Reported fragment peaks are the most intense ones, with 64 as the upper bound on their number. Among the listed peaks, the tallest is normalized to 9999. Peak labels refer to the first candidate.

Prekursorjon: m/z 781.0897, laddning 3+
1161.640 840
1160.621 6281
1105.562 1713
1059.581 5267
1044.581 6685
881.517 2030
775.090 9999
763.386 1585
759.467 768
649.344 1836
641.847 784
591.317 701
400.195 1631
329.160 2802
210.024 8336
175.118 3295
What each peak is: 175.12 [y1 +R], 759.47 [y6], 1059.58 [y9 +GQD], 1160.62 [y10 +T], 649.34 [y11²⁺ +H], 881.52 [b8], 1044.58 [b9 +Y], 591.32 [b10²⁺ +H], 641.85 [b11²⁺ +T], 775.09 [precursor-H2O³⁺]
Call: ARLNELLAYHTGQDLETIKR (confidence 90%)
Modifications: none | Cleavages seen: 6 of 19 | Species: Pseudomonas putida | Observed mass: 2340.247 Da | Order taken from the database: A1-A8, G12-D14, L15-K19

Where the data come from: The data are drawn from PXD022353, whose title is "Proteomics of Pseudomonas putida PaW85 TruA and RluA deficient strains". Sample source (organism): Pseudomonas putida KT2440. Recorded for this sample: strain: PaW85 (KT2440 isogenic); material: whole cells; genotype: truA deletion; medium: M9 glucose + casamino acids; time: mid-log phase. Digestion was done with trypsin. Which instrument? LTQ Orbitrap XL.